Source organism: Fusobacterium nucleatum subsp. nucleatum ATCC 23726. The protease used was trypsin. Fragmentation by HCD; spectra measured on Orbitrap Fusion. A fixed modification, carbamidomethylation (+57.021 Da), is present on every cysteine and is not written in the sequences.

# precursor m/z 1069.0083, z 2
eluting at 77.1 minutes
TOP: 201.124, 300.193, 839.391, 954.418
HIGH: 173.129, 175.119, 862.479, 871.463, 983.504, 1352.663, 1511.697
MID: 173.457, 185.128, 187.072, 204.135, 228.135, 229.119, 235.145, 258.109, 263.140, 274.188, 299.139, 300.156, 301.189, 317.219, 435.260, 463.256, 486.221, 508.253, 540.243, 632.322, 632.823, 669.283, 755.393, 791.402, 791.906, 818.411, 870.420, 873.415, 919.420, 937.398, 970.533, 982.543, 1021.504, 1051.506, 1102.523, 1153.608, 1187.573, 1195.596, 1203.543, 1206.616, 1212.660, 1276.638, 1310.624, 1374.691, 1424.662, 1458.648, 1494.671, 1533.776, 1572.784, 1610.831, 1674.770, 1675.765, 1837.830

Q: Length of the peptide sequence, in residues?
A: Peptide length = 18 residues.

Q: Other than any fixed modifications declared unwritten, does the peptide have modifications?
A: Yes, specifically deamidation on N11.

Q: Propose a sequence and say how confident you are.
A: SIVYYSNDKIN[Deamidated]GIESYDR - 99%

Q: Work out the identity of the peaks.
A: 173.13 is a2+; 175.12 is y1+; 201.12 is b2+; 229.12 is int(IN[Deamidated]); 235.15 is int(VY-CO); 263.14 is int(VY); 300.16 is int(GIE); 300.19 is b3+; 435.26 is a4+; 463.26 is b4+; 540.24 is y4+; 669.28 is y5+; 839.39 is y7+; 919.42 is y15++; 937.40 is y8-NH3+; 954.42 is y8+; 1195.60 is y10+; 1310.62 is y11+; 1424.66 is y12+; 1494.67 is y13-NH3+; 1511.70 is y13+; 1674.77 is y14+; 1675.77 is y14+ M+1; 1837.83 is y15+

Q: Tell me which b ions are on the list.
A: b2, b3 and b4.

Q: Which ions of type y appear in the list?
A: y1, y4, y5, y7, y8, y10, y11, y12, y13, y14 and y15.

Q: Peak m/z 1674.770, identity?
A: For m/z 1674.770, the assignment is y14+: the last 14 residues (YSNDKINGIESYDR), charge 1+.